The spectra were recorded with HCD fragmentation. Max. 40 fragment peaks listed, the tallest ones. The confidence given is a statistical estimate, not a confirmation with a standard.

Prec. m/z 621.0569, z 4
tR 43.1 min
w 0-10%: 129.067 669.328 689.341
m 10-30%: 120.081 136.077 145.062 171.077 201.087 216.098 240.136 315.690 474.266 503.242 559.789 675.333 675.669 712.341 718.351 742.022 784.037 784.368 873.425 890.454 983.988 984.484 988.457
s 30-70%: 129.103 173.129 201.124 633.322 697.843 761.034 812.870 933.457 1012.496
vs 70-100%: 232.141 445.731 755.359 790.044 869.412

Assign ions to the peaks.
790.044 → y21^3+
869.412 → y14^2+
445.731 → y7^2+
755.359 → y12^2+
761.034 → y20^3+
812.870 → y13^2+
697.843 → y11^2+
173.129 → a2
633.322 → y10^2+
933.457 → y15^2+
1012.496 → y17^2+
201.124 → b2
675.669 → y17^3+ M+1
984.484 → y16^2+ M+1
718.351 → y18^3+
240.136 → b3-H2O
120.081 → immonium F
742.022 → y19^3+
988.457 → y8-NH3
559.789 → y9^2+
890.454 → y7
503.242 → y8^2+
983.988 → y16^2+
675.333 → y17^3+
873.425 → y7-NH3
689.341 → y11-NH3^2+

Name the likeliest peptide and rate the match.
ISGAEGTKLDDEFLDMERKIDV
Assignment confidence: very likely, 90%
Runners-up: -

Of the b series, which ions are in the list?
b2.

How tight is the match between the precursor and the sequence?
Expected m/z 621.0599; deviation -4.8 ppm.

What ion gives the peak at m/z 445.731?
The peak at m/z 445.731 is assigned to y7^2+, which represents the last 7 residues (MERKIDV), charge 2+.